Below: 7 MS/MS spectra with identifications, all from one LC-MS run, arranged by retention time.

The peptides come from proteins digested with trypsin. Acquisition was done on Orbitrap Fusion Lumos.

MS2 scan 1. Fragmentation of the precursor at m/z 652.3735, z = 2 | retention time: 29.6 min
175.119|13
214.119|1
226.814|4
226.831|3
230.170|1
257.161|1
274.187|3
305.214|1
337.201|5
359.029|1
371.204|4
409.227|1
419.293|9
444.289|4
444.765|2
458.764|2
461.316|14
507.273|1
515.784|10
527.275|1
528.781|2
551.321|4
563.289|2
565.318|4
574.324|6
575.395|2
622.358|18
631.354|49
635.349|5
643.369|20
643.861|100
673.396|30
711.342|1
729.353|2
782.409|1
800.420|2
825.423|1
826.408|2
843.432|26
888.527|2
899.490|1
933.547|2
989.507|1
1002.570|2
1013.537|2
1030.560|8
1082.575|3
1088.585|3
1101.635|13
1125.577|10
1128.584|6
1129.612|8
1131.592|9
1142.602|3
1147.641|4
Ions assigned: 643.861 [parent-NH3++], 631.354 [y6+], 673.396 [b3+], 843.432 [y8+], 643.369 [parent-H2O++], 461.316 [b1+], 175.119 [y1+], 515.784 [b7++], 1030.560 [b7+], 565.318 [b8++], 371.204 [y3-NH3+], 274.187 [y2+], 800.420 [b5-NH3+], 1013.537 [b7-NH3+], 729.353 [y7-NH3+], 1002.570 [a7+], 826.408 [y8-NH3+], 458.764 [b6++], 899.490 [b6-NH3+], 214.119 [int VN], 257.161 [y2-NH3+], 825.423 [y8-H2O+], 507.273 [b7-NH3++], 409.227 [b5++], 305.214 [cleaved tag]
Matches: {"(+304.21)-RPDGSVNVR": "99%"}
Elemental formula: C48[13C]7H95N17[15N]2O17 | Matched intensity: 69%

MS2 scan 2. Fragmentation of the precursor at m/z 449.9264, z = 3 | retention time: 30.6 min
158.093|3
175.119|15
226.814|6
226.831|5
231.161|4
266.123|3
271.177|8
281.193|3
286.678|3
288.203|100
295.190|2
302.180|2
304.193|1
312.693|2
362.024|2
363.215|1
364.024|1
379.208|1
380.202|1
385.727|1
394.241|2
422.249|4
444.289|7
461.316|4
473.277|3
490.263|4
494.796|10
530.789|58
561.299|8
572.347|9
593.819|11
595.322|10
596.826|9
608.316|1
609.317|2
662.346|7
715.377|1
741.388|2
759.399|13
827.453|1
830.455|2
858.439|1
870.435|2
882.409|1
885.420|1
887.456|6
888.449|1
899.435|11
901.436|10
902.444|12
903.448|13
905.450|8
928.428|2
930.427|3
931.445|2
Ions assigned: 288.203 [y2+], 530.789 [b7++], 175.119 [y1+], 759.399 [y7+], 572.347 [b2-NH3+], 271.177 [y2-NH3+], 561.299 [y5+], 662.346 [y6+], 887.456 [y8+], 231.161 [b1++], 490.263 [y4+], 461.316 [b1+], 473.277 [b6++], 158.093 [y1-NH3+], 286.678 [b2-NH3++], 870.435 [y8-NH3+], 741.388 [y7-H2O+], 394.241 [b4++], 295.190 [b2++], 385.727 [b4-NH3++], 380.202 [y7++]
Matches: {"(+304.21)-RQPTASDLR": "99%"}
Elemental formula: C50[13C]7H99N17[15N]2O18 | Matched intensity: 62%

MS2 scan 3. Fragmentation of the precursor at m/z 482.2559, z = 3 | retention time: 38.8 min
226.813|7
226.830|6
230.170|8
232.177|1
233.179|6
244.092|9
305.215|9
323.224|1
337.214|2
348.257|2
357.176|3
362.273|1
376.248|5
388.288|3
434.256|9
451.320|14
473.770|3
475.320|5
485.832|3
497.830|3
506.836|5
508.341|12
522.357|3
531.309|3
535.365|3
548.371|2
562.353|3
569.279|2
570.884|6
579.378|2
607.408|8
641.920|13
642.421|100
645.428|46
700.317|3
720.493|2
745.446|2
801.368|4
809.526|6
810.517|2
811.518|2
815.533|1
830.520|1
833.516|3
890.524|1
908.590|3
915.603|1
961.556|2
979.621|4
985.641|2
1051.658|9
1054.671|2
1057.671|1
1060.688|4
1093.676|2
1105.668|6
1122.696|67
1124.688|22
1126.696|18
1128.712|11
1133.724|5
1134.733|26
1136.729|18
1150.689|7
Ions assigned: 305.215 [cleaved tag], 434.256 [b1+], 801.368 [y6+], 531.309 [b2+], 700.317 [y5+], 569.279 [y4+], 745.446 [b4+]
Matches: {"(+304.21)-EPLTMQHER": "90%"}
Elemental formula: C55[13C]7H102N16[15N]2O19S | Matched intensity: 6%

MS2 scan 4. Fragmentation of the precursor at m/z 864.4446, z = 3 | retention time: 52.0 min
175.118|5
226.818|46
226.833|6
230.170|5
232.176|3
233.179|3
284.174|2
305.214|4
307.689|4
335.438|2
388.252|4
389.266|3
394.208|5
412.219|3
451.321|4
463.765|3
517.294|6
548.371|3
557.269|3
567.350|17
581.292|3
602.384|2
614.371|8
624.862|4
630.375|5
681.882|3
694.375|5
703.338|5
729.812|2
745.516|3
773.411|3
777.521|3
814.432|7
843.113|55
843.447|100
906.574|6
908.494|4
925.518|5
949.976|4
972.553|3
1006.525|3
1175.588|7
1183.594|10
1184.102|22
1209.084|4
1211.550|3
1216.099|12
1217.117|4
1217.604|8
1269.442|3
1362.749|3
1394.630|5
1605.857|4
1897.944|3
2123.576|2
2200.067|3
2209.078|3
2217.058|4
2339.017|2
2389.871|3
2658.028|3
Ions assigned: 843.447 [parent-CH4SO+++ isotope], 843.113 [parent-CH4SO+++], 567.350 [y7++], 906.574 [y5+], 517.294 [b2-CH4SO+], 630.375 [b3-CH4SO+], 694.375 [b3+], 1394.630 [b9-CH4SO+], 175.118 [y1+], 1605.857 [y11+], 305.214 [cleaved tag], 624.862 [y8++], 1362.749 [y9+], 777.521 [y4+], 1897.944 [y13+], 581.292 [b2+], 389.266 [y4++], 1211.550 [b7-H2O+], 681.882 [y9++]
Matches: {"(+304.21)-M(+15.99)EIYENENDQVEAVK(+304.21)R": "90%"}
Elemental formula: C98[13C]14H181N25[15N]4O38S | Matched intensity: 50%

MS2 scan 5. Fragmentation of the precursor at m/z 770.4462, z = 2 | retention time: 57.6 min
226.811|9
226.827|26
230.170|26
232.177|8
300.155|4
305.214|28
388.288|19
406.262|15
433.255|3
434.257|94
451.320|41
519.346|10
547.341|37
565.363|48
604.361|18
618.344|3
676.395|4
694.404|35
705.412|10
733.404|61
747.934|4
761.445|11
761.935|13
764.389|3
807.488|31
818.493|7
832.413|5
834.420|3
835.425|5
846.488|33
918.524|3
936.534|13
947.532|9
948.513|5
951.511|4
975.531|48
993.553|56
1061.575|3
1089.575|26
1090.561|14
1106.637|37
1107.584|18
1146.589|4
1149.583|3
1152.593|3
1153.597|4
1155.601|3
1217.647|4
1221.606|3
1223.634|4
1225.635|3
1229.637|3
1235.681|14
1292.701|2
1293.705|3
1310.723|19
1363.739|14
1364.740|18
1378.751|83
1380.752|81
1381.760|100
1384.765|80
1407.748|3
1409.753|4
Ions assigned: 434.257 [b1+], 733.404 [b4+], 993.553 [y6+], 565.363 [y2+], 975.531 [b6+], 451.320 [y1+], 1106.637 [y7+], 547.341 [b2+], 694.404 [y3+], 846.488 [b5+], 807.488 [y4+], 305.214 [cleaved tag], 1089.575 [b7+], 604.361 [b3+], 406.262 [a1+], 761.935 [parent-NH3++], 936.534 [y5+], 761.445 [parent-H2O++], 705.412 [a4+], 519.346 [a2+], 947.532 [a6+], 818.493 [a5+], 300.155 [int IGE], 676.395 [y3-H2O+], 918.524 [y5-H2O+], 1061.575 [a7+]
Matches: {"(+304.21)-EIGELENK(+304.21)": "99%"}
Elemental formula: C55[13C]14H116N12[15N]4O22 | Matched intensity: 53%

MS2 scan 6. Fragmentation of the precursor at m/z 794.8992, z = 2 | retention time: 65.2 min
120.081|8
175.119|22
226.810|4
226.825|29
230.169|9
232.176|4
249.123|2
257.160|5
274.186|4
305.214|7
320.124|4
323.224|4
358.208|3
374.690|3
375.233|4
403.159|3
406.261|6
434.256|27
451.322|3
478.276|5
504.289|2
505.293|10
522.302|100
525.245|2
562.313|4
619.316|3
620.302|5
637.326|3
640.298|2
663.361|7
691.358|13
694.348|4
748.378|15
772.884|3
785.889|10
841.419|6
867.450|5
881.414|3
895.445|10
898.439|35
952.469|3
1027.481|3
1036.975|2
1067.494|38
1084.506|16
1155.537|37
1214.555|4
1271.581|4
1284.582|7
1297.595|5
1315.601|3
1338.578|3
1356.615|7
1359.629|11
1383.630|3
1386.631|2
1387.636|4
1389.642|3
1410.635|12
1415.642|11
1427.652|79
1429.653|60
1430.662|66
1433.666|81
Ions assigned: 522.302 [y4+], 1067.494 [b8+], 1155.537 [y11+], 898.439 [y8+], 434.256 [b1+], 175.119 [y1+], 1084.506 [y10+], 748.378 [b5+], 691.358 [b4+], 895.445 [b6+], 785.889 [parent-H2O++], 505.293 [b2+], 120.081 [immonium F], 663.361 [a4+], 305.214 [cleaved tag], 406.261 [a1+], 841.419 [y7+], 1297.595 [b10-H2O+], 257.160 [y2-NH3+], 620.302 [y5-NH3+], 867.450 [a6+], 562.313 [b3+], 694.348 [y6+], 1214.555 [b9+], 375.233 [y3+], 274.186 [y2+], 320.124 [int FGD], 358.208 [y3-NH3+], 619.316 [y5-H2O+], 1315.601 [b10+], 881.414 [y8-NH3+], 637.326 [y5+], 1027.481 [y9+], 952.469 [b7+], 249.123 [int FT], 504.289 [y4-H2O+]
Matches: {"(+304.21)-EAGEGFGDFTVR": "99%"}
Elemental formula: C64[13C]7H106N16[15N]2O23 | Matched intensity: 51%

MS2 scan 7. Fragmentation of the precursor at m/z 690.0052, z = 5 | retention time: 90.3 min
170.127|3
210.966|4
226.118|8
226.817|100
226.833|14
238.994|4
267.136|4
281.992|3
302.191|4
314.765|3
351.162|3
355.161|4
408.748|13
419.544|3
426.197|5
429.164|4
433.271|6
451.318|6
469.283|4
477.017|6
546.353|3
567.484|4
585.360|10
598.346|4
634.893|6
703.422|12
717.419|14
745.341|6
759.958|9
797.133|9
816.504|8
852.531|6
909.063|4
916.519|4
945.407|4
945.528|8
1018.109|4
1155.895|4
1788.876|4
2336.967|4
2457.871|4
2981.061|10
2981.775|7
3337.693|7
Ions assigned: 717.419 [b4+], 703.422 [y7++], 585.360 [y5++], 759.958 [y8++], 945.528 [b6+], 433.271 [b1+], 451.318 [y1+], 634.893 [y6++], 426.197 [int PQEA], 355.161 [int PQE], 469.283 [y7+++], 546.353 [b2+]
Matches: {"(+304.21)-QIGNVELPQEAFLAILHVGK(+304.21)DNK(+304.21)": "90%"}
Elemental formula: C138[13C]21H260N34[15N]6O43 | Matched intensity: 24%